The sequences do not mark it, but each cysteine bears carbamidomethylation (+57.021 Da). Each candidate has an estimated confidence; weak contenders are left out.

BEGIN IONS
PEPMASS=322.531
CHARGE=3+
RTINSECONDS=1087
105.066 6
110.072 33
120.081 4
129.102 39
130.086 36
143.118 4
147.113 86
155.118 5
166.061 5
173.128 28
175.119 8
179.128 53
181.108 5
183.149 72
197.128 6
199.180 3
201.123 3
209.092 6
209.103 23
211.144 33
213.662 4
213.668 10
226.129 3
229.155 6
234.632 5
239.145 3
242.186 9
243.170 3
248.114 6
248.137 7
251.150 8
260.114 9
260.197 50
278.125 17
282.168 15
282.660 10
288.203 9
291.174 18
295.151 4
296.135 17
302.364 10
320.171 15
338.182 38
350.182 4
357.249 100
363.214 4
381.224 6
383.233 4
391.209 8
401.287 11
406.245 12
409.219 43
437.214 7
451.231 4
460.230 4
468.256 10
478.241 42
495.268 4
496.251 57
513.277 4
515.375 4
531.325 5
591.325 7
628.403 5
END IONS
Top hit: SIHASIPLK [near certain, 99%]
Formula: C44H76N12O12 | Theoretical neutral mass: 964.5706 Da | Matched intensity: 79% | Bond coverage: 7 of 8 | Observed mass: 964.571 Da | Residues the ladder does not order: S1-I2
Peak labels:
immonium H	110.072
y1-H2O	129.102
y1-NH3	130.086
y1	147.113
a2	173.128
y3²⁺	179.128
int(HA-CO)	181.108
int(IP-CO)	183.149
b2	201.123
int(HA)	209.103
int(IP)	211.144
y2-H2O	242.186
y2-NH3	243.170
int(IH)	251.150
y2	260.197
int(HAS-H2O)	278.125
int(HAS)	296.135
b3-H2O	320.171
b3	338.182
y3	357.249
a4	381.224
y7²⁺	383.233
b4-H2O	391.209
b4	409.219
a5	468.256
b5-H2O	478.241
b5	496.251
b6-H2O	591.325
y6	628.403

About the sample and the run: Material from Legionella pneumophila was analysed. The proteins had been digested by trypsin. Fragmentation was carried out by HCD, with Q Exactive as the instrument.